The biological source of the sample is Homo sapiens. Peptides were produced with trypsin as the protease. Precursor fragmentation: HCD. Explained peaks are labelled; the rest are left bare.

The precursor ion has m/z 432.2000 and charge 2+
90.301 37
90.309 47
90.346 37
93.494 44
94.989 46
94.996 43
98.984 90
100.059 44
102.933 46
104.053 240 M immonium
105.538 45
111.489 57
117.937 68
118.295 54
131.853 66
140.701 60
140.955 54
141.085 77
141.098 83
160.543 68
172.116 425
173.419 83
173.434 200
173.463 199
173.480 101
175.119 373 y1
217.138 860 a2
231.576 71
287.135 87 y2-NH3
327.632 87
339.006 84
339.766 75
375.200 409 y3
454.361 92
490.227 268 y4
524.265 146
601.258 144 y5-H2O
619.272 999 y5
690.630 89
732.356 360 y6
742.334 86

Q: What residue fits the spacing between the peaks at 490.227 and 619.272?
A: Observed 129.045, residue mass 129.043, matched to glutamate (E).

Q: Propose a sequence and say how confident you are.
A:
1) MIEDAER 99%

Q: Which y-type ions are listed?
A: y1, y3, y4, y5 and y6.